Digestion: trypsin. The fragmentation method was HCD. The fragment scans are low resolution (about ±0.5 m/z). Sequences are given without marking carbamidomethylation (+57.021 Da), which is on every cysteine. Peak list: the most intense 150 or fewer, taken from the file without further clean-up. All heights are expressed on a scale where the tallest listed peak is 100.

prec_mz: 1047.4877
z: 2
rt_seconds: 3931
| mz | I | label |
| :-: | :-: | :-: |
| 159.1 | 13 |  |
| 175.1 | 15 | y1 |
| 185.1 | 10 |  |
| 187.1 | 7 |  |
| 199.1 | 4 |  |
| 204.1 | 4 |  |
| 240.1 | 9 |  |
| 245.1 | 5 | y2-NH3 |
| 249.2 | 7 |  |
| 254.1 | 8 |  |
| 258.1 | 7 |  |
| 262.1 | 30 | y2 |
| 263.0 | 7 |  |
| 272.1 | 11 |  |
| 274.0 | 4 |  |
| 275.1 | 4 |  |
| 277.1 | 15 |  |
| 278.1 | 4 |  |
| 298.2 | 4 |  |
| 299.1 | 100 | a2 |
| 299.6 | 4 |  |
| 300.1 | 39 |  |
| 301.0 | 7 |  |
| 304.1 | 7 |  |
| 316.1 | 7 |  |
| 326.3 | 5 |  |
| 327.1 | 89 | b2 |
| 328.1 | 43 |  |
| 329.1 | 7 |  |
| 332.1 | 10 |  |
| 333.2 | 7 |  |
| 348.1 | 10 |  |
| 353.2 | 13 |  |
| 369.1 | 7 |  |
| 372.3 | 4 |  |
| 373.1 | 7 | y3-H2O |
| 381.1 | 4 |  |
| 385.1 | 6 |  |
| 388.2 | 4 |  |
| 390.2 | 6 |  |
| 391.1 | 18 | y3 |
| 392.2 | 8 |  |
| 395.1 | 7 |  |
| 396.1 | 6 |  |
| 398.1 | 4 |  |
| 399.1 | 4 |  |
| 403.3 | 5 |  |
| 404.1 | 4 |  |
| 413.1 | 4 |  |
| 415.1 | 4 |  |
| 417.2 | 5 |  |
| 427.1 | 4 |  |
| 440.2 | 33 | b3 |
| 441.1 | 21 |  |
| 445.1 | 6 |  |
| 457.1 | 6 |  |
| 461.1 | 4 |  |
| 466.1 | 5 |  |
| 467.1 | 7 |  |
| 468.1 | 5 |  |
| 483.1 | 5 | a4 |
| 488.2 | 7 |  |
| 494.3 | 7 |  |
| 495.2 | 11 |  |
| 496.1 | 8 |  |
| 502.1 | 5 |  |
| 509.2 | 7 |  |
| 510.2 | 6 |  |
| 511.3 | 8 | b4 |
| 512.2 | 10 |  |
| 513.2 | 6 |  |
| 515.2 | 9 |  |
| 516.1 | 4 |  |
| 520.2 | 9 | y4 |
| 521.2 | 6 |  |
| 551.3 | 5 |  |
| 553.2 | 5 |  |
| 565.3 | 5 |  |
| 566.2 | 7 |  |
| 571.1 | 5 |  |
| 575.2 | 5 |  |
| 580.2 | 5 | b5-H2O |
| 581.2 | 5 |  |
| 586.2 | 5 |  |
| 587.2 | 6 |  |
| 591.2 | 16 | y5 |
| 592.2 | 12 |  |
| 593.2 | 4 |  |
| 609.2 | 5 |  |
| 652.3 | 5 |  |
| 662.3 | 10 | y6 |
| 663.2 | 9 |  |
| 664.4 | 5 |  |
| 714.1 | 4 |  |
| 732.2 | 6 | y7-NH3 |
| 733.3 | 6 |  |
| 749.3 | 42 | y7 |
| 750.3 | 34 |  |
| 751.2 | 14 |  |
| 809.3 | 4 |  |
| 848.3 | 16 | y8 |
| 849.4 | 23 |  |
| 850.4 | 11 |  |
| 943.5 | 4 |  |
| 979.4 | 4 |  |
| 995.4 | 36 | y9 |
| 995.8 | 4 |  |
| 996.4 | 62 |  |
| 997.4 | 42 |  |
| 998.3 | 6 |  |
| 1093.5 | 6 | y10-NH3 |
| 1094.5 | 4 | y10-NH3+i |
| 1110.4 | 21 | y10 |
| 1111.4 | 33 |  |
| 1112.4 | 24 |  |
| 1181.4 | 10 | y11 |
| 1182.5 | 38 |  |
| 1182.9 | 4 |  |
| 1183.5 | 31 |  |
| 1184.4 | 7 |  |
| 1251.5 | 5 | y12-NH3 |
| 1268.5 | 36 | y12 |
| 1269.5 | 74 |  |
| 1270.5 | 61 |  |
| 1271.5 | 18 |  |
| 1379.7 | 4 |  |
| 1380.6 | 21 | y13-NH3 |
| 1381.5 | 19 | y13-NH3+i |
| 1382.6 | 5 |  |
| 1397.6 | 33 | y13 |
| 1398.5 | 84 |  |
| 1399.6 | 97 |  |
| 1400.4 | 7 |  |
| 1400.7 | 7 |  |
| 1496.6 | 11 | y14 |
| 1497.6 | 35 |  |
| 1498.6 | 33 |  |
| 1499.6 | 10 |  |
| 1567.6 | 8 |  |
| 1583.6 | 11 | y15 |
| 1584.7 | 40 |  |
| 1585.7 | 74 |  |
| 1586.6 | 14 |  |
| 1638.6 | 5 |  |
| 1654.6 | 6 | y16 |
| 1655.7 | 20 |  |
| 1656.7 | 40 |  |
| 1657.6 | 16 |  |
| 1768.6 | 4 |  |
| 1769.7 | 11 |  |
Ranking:
1) YYLASVESADFVSAAEESR, near certain, 99%
Modified residues: none
Calculated mass: 2092.9589 Da
Cleavages seen: 17 of 18
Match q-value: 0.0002
Order taken from the database: none